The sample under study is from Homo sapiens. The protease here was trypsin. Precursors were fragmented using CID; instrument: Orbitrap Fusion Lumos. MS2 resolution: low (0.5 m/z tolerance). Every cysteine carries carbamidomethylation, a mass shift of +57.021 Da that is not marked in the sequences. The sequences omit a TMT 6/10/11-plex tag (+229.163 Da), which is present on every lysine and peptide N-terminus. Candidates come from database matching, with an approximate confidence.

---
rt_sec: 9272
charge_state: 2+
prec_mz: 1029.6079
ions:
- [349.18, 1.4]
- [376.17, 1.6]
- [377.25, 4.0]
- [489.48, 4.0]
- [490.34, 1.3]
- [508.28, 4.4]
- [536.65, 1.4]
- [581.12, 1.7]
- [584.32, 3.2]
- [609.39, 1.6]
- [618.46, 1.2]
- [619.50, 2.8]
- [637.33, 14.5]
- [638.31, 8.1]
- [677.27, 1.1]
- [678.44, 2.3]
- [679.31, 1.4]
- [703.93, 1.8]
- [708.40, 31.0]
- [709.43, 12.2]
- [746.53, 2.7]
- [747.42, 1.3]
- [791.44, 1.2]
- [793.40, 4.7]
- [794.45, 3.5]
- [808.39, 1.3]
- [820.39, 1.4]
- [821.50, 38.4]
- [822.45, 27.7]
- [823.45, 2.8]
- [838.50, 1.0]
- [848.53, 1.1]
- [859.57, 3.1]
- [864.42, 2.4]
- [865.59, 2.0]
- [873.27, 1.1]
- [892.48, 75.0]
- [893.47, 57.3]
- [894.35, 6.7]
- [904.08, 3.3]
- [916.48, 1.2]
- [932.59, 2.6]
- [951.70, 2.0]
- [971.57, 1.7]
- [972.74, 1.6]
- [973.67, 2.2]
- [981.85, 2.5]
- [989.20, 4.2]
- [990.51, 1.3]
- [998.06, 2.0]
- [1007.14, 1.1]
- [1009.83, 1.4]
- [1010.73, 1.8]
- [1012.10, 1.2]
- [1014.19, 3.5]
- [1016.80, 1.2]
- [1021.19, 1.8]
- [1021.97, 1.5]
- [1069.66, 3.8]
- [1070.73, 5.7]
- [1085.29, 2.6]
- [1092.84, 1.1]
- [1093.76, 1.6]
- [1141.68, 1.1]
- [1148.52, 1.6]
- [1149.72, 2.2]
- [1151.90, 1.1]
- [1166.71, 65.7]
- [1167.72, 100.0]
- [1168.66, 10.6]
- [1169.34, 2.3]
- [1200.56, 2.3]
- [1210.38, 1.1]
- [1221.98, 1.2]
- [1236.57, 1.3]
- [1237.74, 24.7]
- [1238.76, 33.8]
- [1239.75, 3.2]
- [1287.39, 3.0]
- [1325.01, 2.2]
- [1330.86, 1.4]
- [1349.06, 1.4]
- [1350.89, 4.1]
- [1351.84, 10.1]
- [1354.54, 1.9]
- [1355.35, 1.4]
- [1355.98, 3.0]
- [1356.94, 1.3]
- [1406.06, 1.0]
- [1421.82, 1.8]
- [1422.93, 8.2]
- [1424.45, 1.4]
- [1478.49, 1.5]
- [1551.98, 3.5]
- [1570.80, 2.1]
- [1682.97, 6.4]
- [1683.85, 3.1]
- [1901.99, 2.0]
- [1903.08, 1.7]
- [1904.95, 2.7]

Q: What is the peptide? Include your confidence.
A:
1. FMEAIAPPLLQELK [very strong, 99%]

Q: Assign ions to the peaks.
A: {"b6": 892.48, "y8": 1166.71, "b5": 821.50, "b4": 708.40, "y9": 1237.74, "b3": 637.33, "b4 isotope": 709.43, "b11-H2O": 1422.93, "b13": 1682.97, "a5": 793.40, "b2": 508.28, "y10": 1350.89, "b1": 377.25, "y2": 489.48, "y7": 1069.66, "b12-H2O": 1551.98, "y5": 859.57, "b13 isotope": 1683.85, "y4": 746.53, "a6": 864.42, "y8-NH3": 1149.72, "y4 isotope": 747.42, "y3": 618.46}

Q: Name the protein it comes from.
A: Fatty acid synthase (FASN, P49327), residues 686 to 699.

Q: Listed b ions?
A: b1, b2, b3, b4, b5, b6 and b13.

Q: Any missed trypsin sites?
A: None.

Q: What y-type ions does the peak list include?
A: y2, y3, y4, y5, y7, y8, y9 and y10.